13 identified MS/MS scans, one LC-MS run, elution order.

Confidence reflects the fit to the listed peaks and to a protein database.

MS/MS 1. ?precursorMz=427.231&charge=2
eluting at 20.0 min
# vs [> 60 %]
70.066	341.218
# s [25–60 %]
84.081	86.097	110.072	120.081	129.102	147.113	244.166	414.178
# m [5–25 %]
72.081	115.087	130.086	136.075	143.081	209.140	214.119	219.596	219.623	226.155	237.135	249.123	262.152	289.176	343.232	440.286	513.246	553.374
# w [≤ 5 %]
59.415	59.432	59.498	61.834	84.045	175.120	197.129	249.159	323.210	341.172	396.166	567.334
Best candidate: FEHVPPK (very strong, 99%)
Ions assigned:
mz,ion
147.113,y1
244.166,y2
341.218,y3
440.286,y4
289.176,y5^2
414.178,b3
513.246,b4
129.102,y1-18
130.086,y1-17
226.155,y2-18
323.210,y3-18
396.166,b3-18
249.123,a2
197.129,int. VP
209.140,int. HV-28
237.135,int. HV
70.066,P immonium
72.081,V immonium
84.045,E-18 immonium
84.081,K-17 immonium
110.072,H immonium
120.081,F immonium

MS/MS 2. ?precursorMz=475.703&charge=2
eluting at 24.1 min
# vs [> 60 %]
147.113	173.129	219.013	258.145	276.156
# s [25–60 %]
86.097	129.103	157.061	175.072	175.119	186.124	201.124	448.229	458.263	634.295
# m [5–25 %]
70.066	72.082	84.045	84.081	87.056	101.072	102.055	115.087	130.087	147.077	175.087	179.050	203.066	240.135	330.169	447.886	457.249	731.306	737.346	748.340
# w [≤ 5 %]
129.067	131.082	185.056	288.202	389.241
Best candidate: SDNGESWR (strong, 90%)
Ions assigned:
mz,ion
175.119,y1
448.229,y3
634.295,y5
748.340,y6
203.066,b2
731.306,y6-17
185.056,b2-18
175.072,a2
84.045,E-18 immonium
87.056,N immonium
102.055,E immonium

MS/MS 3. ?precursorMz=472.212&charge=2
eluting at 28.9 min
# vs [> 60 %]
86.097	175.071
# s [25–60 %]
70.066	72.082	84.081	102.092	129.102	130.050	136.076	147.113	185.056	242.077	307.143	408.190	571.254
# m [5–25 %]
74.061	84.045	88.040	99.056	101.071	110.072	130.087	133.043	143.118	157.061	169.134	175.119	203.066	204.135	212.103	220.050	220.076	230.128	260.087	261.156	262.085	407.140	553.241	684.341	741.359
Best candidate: DSGLYTC[+57.0215]K (very strong, 99%)
Ions assigned:
mz,ion
147.113,y1
307.143,y2
408.190,y3
571.254,y4
684.341,y5
741.359,y6
203.066,b2
260.087,b3
129.102,y1-18
130.087,y1-17
553.241,y4-18
185.056,b2-18
242.077,b3-18
88.040,a1
175.071,a2
262.085,int. TC[+57.0215]
74.061,T immonium
84.081,K-17 immonium
86.097,L/I immonium
133.043,C(cam) immonium
136.076,Y immonium

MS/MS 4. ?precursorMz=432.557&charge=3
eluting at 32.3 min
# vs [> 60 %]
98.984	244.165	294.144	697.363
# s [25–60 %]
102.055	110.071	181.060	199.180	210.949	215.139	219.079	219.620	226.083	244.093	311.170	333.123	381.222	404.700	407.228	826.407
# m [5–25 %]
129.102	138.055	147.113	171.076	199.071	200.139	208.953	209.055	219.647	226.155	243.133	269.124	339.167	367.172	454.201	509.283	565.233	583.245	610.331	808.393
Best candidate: ENIIESTQHPK (very strong, 99%)
Ions assigned:
mz,ion
147.113,y1
244.165,y2
381.222,y3
509.283,y4
610.331,y5
697.363,y6
826.407,y7
244.093,b2
129.102,y1-18
226.155,y2-18
808.393,y7-18
404.700,y7-18^2
226.083,b2-18
339.167,b3-18
102.055,a1
215.139,int. IE-28
243.133,int. IE
367.172,int. TQH
454.201,int. STQH
110.071,H immonium

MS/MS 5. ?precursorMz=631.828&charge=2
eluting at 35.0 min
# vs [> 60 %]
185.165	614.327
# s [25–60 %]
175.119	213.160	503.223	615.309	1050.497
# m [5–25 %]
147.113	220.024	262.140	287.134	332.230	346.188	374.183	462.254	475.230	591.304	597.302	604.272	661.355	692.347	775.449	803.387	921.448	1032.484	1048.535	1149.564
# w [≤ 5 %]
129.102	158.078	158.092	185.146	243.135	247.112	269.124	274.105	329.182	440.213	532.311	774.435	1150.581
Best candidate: IVETQTESIDK (very strong, 99%)
Ions assigned:
mz,ion
147.113,y1
262.140,y2
462.254,y4
591.304,y5
692.347,y6
921.448,y8
1050.497,y9
1149.564,y10
213.160,b2
129.102,y1-18
1032.484,y9-18
185.165,a2

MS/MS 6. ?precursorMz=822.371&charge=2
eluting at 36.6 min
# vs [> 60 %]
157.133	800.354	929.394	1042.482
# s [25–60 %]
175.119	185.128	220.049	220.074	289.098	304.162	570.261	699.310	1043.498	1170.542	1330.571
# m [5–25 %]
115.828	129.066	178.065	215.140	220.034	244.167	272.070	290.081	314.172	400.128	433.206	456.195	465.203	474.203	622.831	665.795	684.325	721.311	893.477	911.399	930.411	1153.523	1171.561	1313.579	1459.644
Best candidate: ALEC[+57.0215]QLETEHEER (very strong, 99%)
Ions assigned:
mz,ion
175.119,y1
304.162,y2
433.206,y3
570.261,y4
699.310,y5
800.354,y6
929.394,y7
465.203,y7^2
1042.482,y8
1170.542,y9
1330.571,y10
665.795,y10^2
185.128,b2
314.172,b3
474.203,b4
1153.523,y9-17
721.311,y11-18^2
456.195,b4-18
157.133,a2
272.070,int. EC[+57.0215]-18
289.098,int. C[+57.0215]Q
290.081,int. EC[+57.0215]

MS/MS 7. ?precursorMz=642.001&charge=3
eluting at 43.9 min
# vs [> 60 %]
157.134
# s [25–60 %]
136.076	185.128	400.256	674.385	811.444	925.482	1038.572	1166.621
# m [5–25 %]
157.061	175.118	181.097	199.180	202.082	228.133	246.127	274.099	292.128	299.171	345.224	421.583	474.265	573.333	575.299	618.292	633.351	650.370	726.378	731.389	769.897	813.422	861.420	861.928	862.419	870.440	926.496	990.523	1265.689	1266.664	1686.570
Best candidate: AINSSGEVQINHTVEVAR (very strong, 99%)
Ions assigned:
mz,ion
175.118,y1
345.224,y3
474.265,y4
573.333,y5
674.385,y6
811.444,y7
925.482,y8
1038.572,y9
1166.621,y10
1265.689,y11
633.351,y11^2
726.378,y13^2
769.897,y14^2
813.422,y15^2
870.440,y16^2
185.128,b2
299.171,b3
575.299,y10-17^2
861.420,y16-18^2
861.928,y16-17^2
157.134,a2
202.082,int. NS
228.133,int. IN

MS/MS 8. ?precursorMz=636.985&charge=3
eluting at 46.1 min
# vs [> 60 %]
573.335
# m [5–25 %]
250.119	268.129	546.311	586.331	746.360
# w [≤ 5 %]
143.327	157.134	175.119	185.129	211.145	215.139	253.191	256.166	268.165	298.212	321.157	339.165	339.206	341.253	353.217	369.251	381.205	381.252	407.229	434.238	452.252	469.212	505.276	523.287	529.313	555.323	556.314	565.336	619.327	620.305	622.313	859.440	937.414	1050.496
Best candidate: HYHEVVGDIIC[+57.0215]PSQVR (strong, 90%)
Ions assigned:
mz,ion
175.119,y1
586.331,y5
746.360,y6
859.440,y7
937.414,b8
469.212,b8^2
1050.496,b9

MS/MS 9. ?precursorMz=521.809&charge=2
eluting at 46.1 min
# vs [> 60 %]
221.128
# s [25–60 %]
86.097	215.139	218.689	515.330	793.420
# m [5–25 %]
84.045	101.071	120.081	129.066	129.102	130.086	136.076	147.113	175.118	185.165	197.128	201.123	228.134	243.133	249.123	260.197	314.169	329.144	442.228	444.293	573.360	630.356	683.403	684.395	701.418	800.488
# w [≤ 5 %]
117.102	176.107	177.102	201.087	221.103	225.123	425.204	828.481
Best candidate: EIVQAELIK (very strong, 99%)
Ions assigned:
mz,ion
147.113,y1
260.197,y2
573.360,y5
701.418,y6
800.488,y7
243.133,b2
129.102,y1-18
130.086,y1-17
683.403,y6-18
684.395,y6-17
225.123,b2-18
215.139,a2
314.169,int. AEL
329.144,int. QAE
442.228,int. QAEL
84.045,E-18 immonium
86.097,L/I immonium
101.071,Q immonium
Likely also present: TFYDAAVVR [z=2] - y1 175.118, b2 249.123, y4 444.293, y5 515.330, y6 630.356, y7 793.420

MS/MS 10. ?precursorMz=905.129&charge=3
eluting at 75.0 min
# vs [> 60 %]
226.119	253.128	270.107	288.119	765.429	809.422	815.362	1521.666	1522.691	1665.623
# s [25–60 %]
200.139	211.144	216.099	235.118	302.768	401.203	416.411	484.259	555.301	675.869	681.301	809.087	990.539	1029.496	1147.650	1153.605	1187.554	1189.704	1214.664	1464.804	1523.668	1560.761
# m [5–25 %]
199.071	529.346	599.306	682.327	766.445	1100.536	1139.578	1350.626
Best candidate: APGVMVPIPQYPLYSATISEYGMTK (strong, 90%)
Ions assigned:
mz,ion
815.362,y7
1029.496,y9
1100.536,y10
1187.554,y11
1350.626,y12
1560.761,y14
226.119,b3
555.301,b6
765.429,b8
990.539,b10
1153.605,b11
484.259,int. PGVMV

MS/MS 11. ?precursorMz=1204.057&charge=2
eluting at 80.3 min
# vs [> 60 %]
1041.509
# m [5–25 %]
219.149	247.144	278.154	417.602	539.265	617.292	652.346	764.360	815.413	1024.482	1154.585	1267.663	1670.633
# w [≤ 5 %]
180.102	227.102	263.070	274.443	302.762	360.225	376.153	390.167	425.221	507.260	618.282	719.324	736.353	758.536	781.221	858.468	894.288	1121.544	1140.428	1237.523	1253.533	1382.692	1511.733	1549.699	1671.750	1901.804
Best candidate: VFIM[+15.9949]DNC[+57.0215]EDLIPEYLNFMK (very strong, 99%)
Ions assigned:
mz,ion
278.154,y2
425.221,y3
539.265,y4
652.346,y5
815.413,y6
1041.509,y8
1154.585,y9
1267.663,y10
1382.692,y11
1511.733,y12
1671.750,y13
247.144,b2
360.225,b3
507.260,b4
1140.428,b9
1253.533,b10
1024.482,y8-17
219.149,a2
227.102,int. PE
263.070,int. M[+15.9949]D
376.153,int. IM[+15.9949]D
390.167,int. PEY
617.292,int. PEYLN
764.360,int. PEYLNF

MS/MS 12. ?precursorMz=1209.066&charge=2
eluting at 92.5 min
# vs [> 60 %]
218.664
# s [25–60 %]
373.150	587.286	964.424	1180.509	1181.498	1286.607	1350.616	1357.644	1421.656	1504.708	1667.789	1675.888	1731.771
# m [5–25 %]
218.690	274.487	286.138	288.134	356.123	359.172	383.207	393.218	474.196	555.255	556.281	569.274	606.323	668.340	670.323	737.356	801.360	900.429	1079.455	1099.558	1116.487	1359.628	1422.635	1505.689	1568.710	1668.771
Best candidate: LTWADVYFAGITDYMNYM[+15.9949]VK (very strong, 99%)
Ions assigned:
mz,ion
393.218,y3
556.281,y4
670.323,y5
801.360,y6
964.424,y7
1079.455,y8
1180.509,y9
1350.616,y11
1421.656,y12
1568.710,y13
1731.771,y14
587.286,b5
606.323,y5-64
900.429,y7-64
1286.607,y11-64
1357.644,y12-64
1504.708,y13-64
1667.789,y14-64
383.207,b3-18
569.274,b5-18
668.340,b6-18
286.138,int. ADV
359.172,int. TWA
373.150,int. WAD
474.196,int. TWAD

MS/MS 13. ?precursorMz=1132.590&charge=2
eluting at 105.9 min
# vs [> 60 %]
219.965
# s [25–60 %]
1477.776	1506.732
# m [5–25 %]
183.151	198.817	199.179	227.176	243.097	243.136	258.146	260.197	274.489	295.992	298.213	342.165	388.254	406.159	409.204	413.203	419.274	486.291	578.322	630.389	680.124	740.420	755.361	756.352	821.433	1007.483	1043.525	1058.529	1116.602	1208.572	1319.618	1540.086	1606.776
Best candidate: ELTTLTVAVQGSGWGWLGFNK (strong, 90%)
Ions assigned:
mz,ion
578.322,y5
821.433,y7
1007.483,y8
1208.572,y11
1506.732,y14
243.136,b2
1319.618,y12-17
740.420,b7-18

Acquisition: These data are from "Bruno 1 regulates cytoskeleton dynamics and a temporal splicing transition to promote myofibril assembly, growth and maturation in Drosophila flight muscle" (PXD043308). Material from Drosophila melanogaster was analysed. The sample: material: flight muscle. Proteolytic enzyme: trypsin. Mass spectrometer Q Exactive HF, fragmentation HCD.